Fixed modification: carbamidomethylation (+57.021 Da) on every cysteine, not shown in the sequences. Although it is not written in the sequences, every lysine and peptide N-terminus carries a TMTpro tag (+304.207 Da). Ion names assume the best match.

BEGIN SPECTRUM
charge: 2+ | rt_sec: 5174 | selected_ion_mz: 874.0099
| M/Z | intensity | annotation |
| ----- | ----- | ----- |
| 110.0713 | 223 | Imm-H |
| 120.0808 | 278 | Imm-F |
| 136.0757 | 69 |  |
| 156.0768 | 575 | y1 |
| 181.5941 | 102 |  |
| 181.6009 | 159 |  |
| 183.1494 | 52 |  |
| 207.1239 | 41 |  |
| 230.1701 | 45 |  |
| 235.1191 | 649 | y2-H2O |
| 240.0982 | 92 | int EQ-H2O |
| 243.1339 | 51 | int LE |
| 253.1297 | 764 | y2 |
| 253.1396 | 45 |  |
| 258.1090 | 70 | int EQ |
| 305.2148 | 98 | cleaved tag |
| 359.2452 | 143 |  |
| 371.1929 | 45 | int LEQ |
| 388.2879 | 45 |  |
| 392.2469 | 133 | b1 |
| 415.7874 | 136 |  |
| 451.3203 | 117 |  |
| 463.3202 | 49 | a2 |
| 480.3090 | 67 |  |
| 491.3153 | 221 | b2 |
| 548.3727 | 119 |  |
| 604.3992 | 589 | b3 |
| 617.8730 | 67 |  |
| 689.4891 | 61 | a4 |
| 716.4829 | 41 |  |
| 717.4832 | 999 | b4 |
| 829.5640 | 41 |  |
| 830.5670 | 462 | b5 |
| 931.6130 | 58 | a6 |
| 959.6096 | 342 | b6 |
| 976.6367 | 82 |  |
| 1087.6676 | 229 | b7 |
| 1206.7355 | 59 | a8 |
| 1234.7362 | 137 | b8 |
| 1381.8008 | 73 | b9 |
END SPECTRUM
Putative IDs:
  SVLLLEQFFLPH, probability 99%
Chemical formula: C79[13C]7H132N16[15N]2O20
Monoisotopic mass: 1746.0041 Da
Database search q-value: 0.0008
Protein match: Peroxisomal sarcosine oxidase (Pipox, Q9D826)
Residues: 32-43
Stretches of unproven order: none

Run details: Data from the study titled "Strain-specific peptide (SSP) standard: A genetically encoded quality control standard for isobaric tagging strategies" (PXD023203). Source organism: Mus musculus. A TMTpro 16-plex reference sample built from liver proteomes of eight genetically divergent mouse strains serves as a standard to measure reporter-ion interference, using peptides carrying strain-specific missense variants. The same mixed standard was injected in triplicate with three acquisition methods (high-resolution MS2, SPS-MS3, real-time-search MS3), each with and without FAIMS ion mobility. Sample details: material: liver; mixed channels: liver from 8 mouse strains (129S1/SvImJ, A/J, C57BL/6J, CAST/EiJ, NOD/ShiLtJ, NZO/HlLtJ, PWK/PhJ, WSB/EiJ). Digest: trypsin. Setup: Orbitrap Eclipse, HCD.